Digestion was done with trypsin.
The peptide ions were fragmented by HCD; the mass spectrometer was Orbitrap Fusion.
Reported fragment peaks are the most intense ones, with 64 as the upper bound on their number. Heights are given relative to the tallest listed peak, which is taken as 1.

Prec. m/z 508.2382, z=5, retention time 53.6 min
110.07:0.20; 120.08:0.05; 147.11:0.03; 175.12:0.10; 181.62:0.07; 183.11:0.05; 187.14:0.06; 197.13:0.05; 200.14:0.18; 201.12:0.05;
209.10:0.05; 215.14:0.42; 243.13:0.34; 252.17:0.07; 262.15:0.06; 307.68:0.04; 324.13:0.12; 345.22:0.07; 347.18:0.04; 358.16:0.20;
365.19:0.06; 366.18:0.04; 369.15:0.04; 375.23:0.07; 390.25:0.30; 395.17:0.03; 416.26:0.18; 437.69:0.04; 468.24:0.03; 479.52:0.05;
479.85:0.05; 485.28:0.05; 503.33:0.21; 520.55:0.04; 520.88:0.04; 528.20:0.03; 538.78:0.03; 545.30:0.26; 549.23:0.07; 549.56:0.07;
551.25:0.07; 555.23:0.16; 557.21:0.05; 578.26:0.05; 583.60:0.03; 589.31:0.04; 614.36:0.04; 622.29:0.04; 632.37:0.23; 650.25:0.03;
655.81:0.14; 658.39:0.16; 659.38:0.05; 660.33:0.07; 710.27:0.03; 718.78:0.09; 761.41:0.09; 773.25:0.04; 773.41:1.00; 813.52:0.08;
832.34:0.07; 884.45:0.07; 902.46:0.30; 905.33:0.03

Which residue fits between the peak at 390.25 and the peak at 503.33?
Subtraction gives 113.08, which matches the residue mass of leucine or isoleucine (L/I) (113.08).

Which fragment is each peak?
147.11 → y1
390.25 → y3
503.33 → y4
252.17 → y4^2
632.37 → y5
761.41 → y6
538.78 → y9^2
589.31 → y10^2
365.19 → b3
551.25 → b5
622.29 → b6
437.69 → b8^2
832.34 → b15^2
555.23 → b15^3
614.36 → y5-18
307.68 → y5-18^2
347.18 → b3-18
200.14 → a2
324.13 → int HAD
358.16 → int DLE
395.17 → int HADA
110.07 → H immonium
120.08 → F immonium

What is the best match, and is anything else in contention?
NLHADAHDFDSHTSDLEEISRK 99%

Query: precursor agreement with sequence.
Calculation gives m/z 508.2388, hence an error of -1.3 ppm.

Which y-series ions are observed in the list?
y1, y3, y4, y5, y6, y9 and y10.

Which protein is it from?
Photosystem I P700 chlorophyll a apoprotein A1 (psaA, P56766), residues 48 to 69; the same sequence is also encoded elsewhere (other genes: 1).